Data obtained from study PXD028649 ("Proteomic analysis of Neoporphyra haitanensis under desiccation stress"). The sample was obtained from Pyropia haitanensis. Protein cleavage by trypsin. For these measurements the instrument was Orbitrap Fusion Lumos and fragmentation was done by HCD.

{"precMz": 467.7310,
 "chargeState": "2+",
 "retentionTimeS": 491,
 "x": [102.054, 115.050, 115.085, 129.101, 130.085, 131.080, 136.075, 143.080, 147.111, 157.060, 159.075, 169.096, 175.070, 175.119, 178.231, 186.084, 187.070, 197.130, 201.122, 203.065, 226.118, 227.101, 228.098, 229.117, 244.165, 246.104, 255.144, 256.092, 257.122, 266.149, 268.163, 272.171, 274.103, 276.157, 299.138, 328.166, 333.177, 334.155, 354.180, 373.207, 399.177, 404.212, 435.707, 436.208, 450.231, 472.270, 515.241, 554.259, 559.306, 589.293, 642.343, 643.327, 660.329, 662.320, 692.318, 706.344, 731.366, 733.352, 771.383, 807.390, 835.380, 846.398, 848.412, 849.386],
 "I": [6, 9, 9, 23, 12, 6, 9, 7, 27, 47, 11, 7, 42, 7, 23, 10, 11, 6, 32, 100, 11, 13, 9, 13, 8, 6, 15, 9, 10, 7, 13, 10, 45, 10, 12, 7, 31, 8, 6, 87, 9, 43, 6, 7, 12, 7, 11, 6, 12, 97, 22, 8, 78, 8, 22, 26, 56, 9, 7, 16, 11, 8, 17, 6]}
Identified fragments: 147.11 is y1 +K, 276.16 is y2 +E, 373.21 is y3 +P, 472.27 is y4 +V, 559.31 is y5 +S, 706.34 is y6 +M[+15.9949], 835.38 is y7 +E, 229.12 is b2 +VE, 129.10 is y1-H2O, 130.09 is y1-NH3, 642.34 is y6-CH4SO, 771.38 is y7-CH4SO, 201.12 is a2, 102.05 is Imm-E
Sequences that fit:
- VEM[+15.9949]SVPEK: 0.99
PTMs: oxidation on M3; Error: -0.3 ppm; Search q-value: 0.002